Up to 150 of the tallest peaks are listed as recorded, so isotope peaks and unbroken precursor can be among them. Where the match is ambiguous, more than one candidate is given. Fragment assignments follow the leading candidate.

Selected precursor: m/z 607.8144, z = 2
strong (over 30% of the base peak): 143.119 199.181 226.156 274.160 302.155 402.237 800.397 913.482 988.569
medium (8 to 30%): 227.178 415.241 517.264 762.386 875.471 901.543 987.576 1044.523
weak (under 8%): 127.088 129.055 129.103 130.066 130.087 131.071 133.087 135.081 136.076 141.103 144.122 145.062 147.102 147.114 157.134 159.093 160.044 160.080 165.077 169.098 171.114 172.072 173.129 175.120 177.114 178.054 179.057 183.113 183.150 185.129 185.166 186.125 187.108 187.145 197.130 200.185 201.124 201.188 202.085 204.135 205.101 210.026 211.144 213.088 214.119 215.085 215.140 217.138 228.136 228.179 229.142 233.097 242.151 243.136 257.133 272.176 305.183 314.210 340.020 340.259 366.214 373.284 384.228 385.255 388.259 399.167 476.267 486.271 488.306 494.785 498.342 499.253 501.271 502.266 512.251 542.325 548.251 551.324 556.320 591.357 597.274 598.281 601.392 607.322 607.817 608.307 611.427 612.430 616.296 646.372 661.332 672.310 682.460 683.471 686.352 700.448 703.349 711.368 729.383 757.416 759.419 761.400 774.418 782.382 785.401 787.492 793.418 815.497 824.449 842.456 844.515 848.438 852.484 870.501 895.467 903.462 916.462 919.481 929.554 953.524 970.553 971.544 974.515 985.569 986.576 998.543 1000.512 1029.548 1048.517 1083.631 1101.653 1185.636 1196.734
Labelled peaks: 147.114 = y1; 204.135 = y2; 305.183 = y3; 402.237 = y4; 517.264 = y5; 703.349 = y6; 800.397 = y7; 913.482 = y8; 1044.523 = y9; 171.114 = b1; 302.155 = b2; 415.241 = b3; 129.103 = y1-H2O; 130.087 = y1-NH3; 186.125 = y2-H2O; 187.108 = y2-NH3; 384.228 = y4-H2O; 499.253 = y5-H2O; 782.382 = y7-H2O; 895.467 = y8-H2O; 143.119 = a1; 274.160 = a2; 607.817 = parent 2+; 183.150 = internal-LP-CO; 211.144 = internal-LP; 213.088 = internal-DP; 399.167 = internal-PWD; 512.251 = internal-LPWD; 597.274 = internal-PWDPT; 159.093 = imm. W; 144.122 = a1 M+1
Suggested sequence: [Carbamidomethyl]-IMLPWDPTGK [80%]
Observed mass: 1213.614 Da

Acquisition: This one is from Homo sapiens. Proteolysis was carried out with trypsin. The mass spectrometer used for acquisition was Orbitrap Exploris 480. Charge deconvolution was applied to those fragments whose charge was readable.